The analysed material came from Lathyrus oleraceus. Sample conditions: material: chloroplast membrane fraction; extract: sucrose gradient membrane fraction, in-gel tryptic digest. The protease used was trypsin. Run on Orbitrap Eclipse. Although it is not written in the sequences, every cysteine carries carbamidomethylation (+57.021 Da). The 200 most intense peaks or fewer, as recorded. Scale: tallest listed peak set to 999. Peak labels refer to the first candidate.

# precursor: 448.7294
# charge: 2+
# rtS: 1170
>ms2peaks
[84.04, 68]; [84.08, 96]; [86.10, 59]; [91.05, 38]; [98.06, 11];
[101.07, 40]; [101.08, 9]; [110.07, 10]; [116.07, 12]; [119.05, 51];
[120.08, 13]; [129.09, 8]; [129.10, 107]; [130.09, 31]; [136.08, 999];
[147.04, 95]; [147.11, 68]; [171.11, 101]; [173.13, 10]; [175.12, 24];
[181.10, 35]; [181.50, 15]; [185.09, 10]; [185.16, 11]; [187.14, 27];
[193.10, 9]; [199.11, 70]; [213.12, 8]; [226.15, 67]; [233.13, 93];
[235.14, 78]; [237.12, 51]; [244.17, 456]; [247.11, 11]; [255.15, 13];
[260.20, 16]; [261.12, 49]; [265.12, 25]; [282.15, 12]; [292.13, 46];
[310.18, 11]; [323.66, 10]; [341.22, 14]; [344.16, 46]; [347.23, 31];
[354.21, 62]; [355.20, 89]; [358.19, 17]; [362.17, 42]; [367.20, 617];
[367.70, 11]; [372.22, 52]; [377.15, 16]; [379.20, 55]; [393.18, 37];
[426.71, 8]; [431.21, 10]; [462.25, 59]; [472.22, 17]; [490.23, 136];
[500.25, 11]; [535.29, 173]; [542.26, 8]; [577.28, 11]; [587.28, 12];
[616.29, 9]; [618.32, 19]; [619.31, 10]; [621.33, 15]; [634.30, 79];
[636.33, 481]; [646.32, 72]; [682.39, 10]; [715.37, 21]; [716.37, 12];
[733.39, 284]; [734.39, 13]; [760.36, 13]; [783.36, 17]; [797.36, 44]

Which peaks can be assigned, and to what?
  147.11 y1 +K
  244.17 y2 +P
  372.22 y3 +Q
  535.29 y4 +Y
  636.33 y5 +T
  733.39 y6 +P
  367.20 y6++
  261.12 b2 +YP
  362.17 b3 +T
  129.10 y1-H2O
  130.09 y1-NH3
  226.15 y2-H2O
  354.21 y3-H2O
  355.20 y3-NH3
  618.32 y5-H2O
  619.31 y5-NH3
  715.37 y6-H2O
  358.19 y6-H2O++
  344.16 b3-H2O
  233.13 a2
  171.11 int. PT-CO
  181.10 int. PT-H2O
  199.11 int. PT
  237.12 int. TY-CO
  247.11 int. TY-H2O
  265.12 int. TY
  292.13 int. YQ
  393.18 int. TYQ
  490.23 int. PTYQ
  84.04 imm(Q-NH3)
  84.08 imm(K-NH3)
  101.07 imm(Q)
  136.08 imm(Y)
  367.70 y6++ M+1
  734.39 y6 M+1

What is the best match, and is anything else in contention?
  YPTYQPK | confident

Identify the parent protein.
Multiple organellar RNA editing factor 9 (KIW84_015578, A0A9D5BR69, Pisum sativum), residues 190 to 196.